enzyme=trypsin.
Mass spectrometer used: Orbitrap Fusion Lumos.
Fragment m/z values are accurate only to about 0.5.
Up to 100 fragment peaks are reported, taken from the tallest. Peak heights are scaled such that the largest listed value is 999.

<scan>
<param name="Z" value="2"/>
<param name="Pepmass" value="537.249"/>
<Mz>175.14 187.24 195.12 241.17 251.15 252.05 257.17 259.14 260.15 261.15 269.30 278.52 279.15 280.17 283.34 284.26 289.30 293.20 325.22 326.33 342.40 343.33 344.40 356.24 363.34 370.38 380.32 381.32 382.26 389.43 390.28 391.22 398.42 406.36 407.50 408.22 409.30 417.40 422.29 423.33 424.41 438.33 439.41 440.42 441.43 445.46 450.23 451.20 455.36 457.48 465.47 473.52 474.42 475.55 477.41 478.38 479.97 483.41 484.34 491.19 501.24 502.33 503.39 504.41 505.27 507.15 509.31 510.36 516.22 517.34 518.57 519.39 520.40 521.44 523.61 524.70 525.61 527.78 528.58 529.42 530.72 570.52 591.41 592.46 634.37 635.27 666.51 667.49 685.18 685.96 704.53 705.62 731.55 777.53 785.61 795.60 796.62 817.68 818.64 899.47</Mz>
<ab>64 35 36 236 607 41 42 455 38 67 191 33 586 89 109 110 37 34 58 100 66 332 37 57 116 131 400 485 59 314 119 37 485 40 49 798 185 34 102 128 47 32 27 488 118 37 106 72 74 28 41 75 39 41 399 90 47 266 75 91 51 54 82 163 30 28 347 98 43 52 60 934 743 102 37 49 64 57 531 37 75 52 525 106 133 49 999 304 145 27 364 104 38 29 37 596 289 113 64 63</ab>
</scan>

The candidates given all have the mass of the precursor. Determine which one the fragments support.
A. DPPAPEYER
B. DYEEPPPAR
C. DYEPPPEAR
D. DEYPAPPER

B, peptide DYEEPPPAR. Matching b and y ions: 6 for A, 13 for B, 9 for C and 6 for D.

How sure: high, 99%
Annotation:
175.14: y1
251.15: a2
261.15: b2-H2O
269.30: y5++
279.15: b2
326.33: y3-NH3
343.33: y3
380.32: a3
398.42: y7++
408.22: b3
409.30: b3 iso1
423.33: y4-NH3
424.41: y4-NH3 iso1
440.42: y4
441.43: y4 iso1
528.58: precursor-H2O++
634.37: b5
635.27: b5 iso1
666.51: y6
667.49: y6 iso1
731.55: b6
777.53: y7-H2O
795.60: y7
796.62: y7 iso1
899.47: b8